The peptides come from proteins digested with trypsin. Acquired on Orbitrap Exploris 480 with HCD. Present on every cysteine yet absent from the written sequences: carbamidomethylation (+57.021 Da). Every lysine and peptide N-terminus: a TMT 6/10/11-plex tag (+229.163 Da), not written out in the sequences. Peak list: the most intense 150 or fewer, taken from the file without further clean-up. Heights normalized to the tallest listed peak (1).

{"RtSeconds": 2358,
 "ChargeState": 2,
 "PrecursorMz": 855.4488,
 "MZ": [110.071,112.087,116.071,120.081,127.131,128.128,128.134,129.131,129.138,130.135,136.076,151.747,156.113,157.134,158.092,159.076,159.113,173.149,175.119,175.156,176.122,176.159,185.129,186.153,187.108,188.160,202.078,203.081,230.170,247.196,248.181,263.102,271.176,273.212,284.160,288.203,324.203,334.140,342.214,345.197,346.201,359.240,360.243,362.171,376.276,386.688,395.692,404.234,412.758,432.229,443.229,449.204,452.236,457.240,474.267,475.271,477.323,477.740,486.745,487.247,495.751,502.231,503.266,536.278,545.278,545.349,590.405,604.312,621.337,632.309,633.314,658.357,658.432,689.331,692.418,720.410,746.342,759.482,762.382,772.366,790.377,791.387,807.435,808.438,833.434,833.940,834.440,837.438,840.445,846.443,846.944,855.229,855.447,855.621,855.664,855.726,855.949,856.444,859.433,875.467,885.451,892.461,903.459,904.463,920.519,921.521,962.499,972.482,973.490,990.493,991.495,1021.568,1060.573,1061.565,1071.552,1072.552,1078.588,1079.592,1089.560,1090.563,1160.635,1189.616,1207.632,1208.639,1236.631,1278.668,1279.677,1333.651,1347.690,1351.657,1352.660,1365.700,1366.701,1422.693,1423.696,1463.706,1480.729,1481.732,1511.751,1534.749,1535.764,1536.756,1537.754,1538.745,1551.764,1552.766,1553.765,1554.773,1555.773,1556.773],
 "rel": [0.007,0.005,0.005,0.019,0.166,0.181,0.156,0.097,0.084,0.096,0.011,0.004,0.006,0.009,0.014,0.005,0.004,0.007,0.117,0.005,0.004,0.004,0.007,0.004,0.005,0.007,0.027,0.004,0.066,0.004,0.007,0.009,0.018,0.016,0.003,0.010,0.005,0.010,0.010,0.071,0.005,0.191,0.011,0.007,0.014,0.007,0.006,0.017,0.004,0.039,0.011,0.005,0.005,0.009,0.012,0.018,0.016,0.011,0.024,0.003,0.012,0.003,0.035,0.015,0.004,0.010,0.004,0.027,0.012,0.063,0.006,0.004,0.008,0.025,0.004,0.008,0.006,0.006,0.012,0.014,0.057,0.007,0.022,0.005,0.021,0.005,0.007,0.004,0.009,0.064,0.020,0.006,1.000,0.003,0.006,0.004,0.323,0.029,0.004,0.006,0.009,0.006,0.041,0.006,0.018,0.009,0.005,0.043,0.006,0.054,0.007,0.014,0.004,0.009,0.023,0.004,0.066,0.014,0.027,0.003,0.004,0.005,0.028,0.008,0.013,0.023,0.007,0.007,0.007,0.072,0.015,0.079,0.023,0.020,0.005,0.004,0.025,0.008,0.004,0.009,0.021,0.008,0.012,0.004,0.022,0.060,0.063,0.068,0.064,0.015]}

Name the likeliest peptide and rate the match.
DSAEGTLSVFDALR, 0.99

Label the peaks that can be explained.
y1 (175.119); y2 (288.203); y3 (359.240); y4 (474.267); y5 (621.337); y6 (720.410); y7 (807.435); y8 (920.519); y9 (1021.568); y10 (1078.588); y11 (1207.632); y12 (1278.668); y13 (1365.700); b1 (345.197); b2 (432.229); b3 (503.266); b4 (632.309); b5 (689.331); b6 (790.377); b7 (903.459); b8 (990.493); b9 (1089.560); b10 (1236.631); b11 (1351.657); b12 (1422.693); y1-NH3 (158.092); y2-NH3 (271.176); y3-NH3 (342.214); y4-NH3 (457.240); y10-H2O (1060.573); y10-NH3 (1061.565); y11-H2O (1189.616); y13-H2O (1347.690); b6-H2O (772.366); b7-H2O (885.451); b8-H2O (972.482); b9-H2O (1071.552); b11-H2O (1333.651); a2 (404.234); a3 (475.271); a4 (604.312); a6 (762.382); a7 (875.467); a8 (962.499); a10 (1208.639); precursor-H2O^2 (846.443); precursor^2 (855.447); int AL-CO (157.134); int SA (159.076); int SV-CO (159.113); int AL (185.129); int SV (187.108); int FD (263.102); int FDA (334.140); int VFD (362.171); int SVFD (449.204); imm. R-NH3 (112.087); imm. F (120.081); tag ion (230.170); reporter (127.131); reporter (128.128); reporter (128.134); reporter (129.131); reporter (129.138); reporter (130.135); y1 isotope (176.122); b1 isotope (346.201); y3 isotope (360.243); b4 isotope (633.314); b6 isotope (791.387); y7 isotope (808.438); precursor-H2O^2 isotope (846.944); b7 isotope (904.463); y8 isotope (921.521); b8-H2O isotope (973.490); b8 isotope (991.495); b9-H2O isotope (1072.552); y10 isotope (1079.592); b9 isotope (1090.563); y12 isotope (1279.677); b11 isotope (1352.660); y13 isotope (1366.701); b12 isotope (1423.696)

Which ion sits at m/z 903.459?
The peak at m/z 903.459 comes from b7, that is, the first 7 residues (DSAEGTL), charge 1+.